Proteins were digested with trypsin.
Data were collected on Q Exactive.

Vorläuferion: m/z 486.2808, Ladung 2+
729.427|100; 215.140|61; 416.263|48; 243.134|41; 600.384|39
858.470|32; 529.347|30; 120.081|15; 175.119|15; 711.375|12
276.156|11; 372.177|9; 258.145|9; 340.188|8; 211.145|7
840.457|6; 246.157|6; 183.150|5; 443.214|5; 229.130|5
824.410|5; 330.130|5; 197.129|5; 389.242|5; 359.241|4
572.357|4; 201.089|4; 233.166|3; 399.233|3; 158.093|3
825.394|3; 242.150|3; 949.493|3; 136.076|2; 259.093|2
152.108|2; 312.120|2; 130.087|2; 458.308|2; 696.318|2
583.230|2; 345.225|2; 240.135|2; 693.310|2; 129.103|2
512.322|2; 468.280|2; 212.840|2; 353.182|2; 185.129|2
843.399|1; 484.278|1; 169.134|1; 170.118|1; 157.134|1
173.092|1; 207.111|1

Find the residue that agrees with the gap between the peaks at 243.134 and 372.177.
For a gap of 129.043, the match is glutamate (E), with residue mass 129.043.

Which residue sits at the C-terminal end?
Arginine, R.

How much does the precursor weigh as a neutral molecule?
Computed: 970.547 Da. Method: (m/z − 1.00728) × 2.

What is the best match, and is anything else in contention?
LEEAIGLAR
Confidence: 0.99

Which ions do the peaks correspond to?
175.119 → y1 +R
246.157 → y2 +A
359.241 → y3 +L
416.263 → y4 +G
529.347 → y5 +I
600.384 → y6 +A
729.427 → y7 +E
858.470 → y8 +E
243.134 → b2 +LE
372.177 → b3 +E
443.214 → b4 +A
158.093 → y1-17
229.130 → y2-17
399.233 → y4-17
512.322 → y5-17
840.457 → y8-18
215.140 → a2
157.134 → internal-AI-28
173.092 → internal-EA-28
185.129 → internal-AI
201.089 → internal-EA
242.150 → internal-AIG
259.093 → internal-EE
312.120 → internal-EEA-18
330.130 → internal-EEA

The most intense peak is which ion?
The signal at m/z 729.427 is annotated y7: the last 7 residues (EAIGLAR), charge 1+.

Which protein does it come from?
GTPase HflX (hflX, Q57D27), residues 61 to 69.

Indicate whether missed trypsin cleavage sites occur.
No missed cleavages.

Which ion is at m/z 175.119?
Peak m/z 175.119 -> y1: the last residue (R), charge 1+.